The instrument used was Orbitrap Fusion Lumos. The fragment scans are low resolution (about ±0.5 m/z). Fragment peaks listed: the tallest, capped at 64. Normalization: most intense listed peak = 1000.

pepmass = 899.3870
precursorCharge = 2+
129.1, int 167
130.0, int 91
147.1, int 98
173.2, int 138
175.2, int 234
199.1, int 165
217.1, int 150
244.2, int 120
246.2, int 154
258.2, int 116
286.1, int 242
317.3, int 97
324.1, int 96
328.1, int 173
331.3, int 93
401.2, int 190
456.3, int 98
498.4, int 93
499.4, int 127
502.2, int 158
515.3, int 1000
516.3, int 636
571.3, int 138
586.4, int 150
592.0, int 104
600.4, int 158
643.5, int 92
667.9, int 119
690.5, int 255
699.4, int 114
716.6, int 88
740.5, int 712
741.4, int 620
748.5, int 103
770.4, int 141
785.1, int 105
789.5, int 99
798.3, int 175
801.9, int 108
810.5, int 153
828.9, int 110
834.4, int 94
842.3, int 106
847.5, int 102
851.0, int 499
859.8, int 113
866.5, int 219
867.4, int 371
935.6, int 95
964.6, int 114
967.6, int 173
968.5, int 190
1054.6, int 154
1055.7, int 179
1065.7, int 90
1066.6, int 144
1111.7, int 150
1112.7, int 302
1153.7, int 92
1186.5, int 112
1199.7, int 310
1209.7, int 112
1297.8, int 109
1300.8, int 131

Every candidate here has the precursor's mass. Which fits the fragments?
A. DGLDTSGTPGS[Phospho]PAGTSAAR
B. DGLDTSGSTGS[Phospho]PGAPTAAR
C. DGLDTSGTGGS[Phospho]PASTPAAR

Candidate B.

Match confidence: 98%
Fragment matches:
y5: 515.3
y8: 740.5
b3: 286.1
y1: 175.2
y10-H3PO4: 866.5
b4: 401.2
y11-H3PO4: 967.6
b5: 502.2
y2: 246.2
y12-H3PO4: 1054.6
y6: 586.4
b6-H2O: 571.3
b2: 173.2
a3: 258.2
y10: 964.6
y15 2+: 699.4
y13: 1209.7
y3: 317.3
b9: 834.4
y7: 643.5